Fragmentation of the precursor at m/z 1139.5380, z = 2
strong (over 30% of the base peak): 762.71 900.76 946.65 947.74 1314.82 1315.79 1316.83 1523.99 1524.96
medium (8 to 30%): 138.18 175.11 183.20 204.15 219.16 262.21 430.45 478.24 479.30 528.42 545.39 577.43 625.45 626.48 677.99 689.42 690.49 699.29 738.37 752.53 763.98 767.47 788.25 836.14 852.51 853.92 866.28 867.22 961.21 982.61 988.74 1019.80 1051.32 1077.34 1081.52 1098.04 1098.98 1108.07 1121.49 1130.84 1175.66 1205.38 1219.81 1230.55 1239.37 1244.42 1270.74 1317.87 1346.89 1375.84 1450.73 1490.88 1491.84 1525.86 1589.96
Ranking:
1) AM(ox)MEPLVDTVDQNQIVTDSR - 0.80
2) AMM(ox)EPLVDTVDQNQIVTDSR - 0.20
Measured neutral mass: 2277.061 Da
Assignments, taking the likeliest candidate: 175.11 is y1, 219.16 is b2, 262.21 is y2, 478.24 is y4, 577.43 is y5, 689.42 is b6, 690.49 is y6, 788.25 is b7, 900.76 is y16++, 1130.84 is precursor-H2O++, 1175.66 is y10, 1375.84 is y12, 1490.88 is y13, 1491.84 is y13 13C, 1589.96 is y14

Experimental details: Biological source: Arabidopsis thaliana. Affinity purification-mass spectrometry was used to identify proteins interacting with the Arabidopsis histone H3K4 methyltransferase SDG2 and the COMPASS-like subunit S2Lb. Immunoprecipitates from myc-SDG2 and S2Lb-GFP expressing seedlings were compared with wild-type seedling controls across biological replicates. The sample: material: seedlings; time: 10 days old. The proteins underwent trypsin digestion. The experiment used Orbitrap Fusion as its mass spectrometer. Expect fragment mass errors of up to 0.5 m/z.